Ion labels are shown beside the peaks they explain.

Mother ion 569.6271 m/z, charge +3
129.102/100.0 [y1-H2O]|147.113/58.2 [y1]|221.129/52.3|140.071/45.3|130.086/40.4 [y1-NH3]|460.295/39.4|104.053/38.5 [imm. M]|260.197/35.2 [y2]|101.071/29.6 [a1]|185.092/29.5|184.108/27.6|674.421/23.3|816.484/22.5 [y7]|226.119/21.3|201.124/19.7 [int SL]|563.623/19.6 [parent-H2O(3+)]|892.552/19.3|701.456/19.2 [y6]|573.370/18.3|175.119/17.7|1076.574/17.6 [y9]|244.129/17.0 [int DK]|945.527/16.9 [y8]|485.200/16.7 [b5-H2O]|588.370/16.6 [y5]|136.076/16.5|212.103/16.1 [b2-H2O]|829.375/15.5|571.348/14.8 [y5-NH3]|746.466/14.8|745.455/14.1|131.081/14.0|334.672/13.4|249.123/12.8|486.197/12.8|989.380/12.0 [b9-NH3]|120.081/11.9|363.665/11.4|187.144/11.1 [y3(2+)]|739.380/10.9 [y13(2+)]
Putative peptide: QTSADKMEDLQSLLK (prob. 0.99)
Modified residues: none | Molecular formula: C71H123N19O27S | Theoretical neutral mass: 1705.8557 Da | Mass error: +2.2 ppm | Matched intensity: 55% | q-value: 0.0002 | Source protein: Leucine-rich repeat-containing protein DDB_G0290503 isoform X1 (LOC106569441, A0ABM3CUI0) | Protein's organism: Salmo salar | Observed mass: 1705.859 Da

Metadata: Source organism: Salmo salar. Conditions of this sample: material: blood serum. Proteolytic enzyme: trypsin. Fragmentation by HCD; spectra measured on Q Exactive.